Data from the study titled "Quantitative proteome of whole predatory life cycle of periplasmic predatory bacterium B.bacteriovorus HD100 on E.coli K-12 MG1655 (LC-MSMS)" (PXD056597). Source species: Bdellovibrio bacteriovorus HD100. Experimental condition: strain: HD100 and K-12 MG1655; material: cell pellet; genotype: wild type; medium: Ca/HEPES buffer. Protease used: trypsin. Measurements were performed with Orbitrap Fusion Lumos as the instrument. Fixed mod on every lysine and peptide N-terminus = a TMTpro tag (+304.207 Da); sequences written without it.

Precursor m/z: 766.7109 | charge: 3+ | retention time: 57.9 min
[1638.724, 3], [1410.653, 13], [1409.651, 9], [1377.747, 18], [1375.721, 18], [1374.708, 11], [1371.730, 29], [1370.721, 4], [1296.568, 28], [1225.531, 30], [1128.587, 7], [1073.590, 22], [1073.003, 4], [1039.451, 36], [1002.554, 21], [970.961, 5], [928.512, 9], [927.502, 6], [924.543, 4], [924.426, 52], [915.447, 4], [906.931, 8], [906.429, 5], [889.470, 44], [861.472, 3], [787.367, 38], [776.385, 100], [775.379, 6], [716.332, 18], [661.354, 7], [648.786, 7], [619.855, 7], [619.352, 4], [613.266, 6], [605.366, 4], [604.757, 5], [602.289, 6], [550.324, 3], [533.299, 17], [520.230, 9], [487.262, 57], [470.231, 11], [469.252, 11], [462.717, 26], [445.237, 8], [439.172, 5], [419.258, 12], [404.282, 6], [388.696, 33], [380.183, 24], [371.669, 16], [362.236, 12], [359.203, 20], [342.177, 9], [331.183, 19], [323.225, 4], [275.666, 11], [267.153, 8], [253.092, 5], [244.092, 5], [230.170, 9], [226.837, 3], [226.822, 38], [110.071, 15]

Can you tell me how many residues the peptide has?
18 residues in total.

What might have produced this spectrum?
GGNQDLLAWDHANDQPSR - very strong, 99%

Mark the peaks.
immonium H = 110.071; internal QD = 244.092; internal DH = 253.092; y3-NH3 = 342.177; y3 = 359.203; b1 = 362.236; b2 = 419.258; internal WDH = 439.172; y8^2 = 462.717; y4-H2O = 469.252; y4-NH3 = 470.231; y4 = 487.262; y9^2 = 520.230; b3 = 533.299; y5 = 602.289; y10-NH3^2 = 604.757; y10^2 = 613.266; y11^2 = 648.786; b4 = 661.354; y6 = 716.332; b5 = 776.385; y7 = 787.367; a6 = 861.472; b6 = 889.470; b14^2 = 906.429; b14^2 iso1 = 906.931; y8 = 924.426; b7 = 1002.554; y9 = 1039.451; b8 = 1073.590; y10 = 1225.531; y11 = 1296.568; y12 = 1409.651; y12 iso1 = 1410.653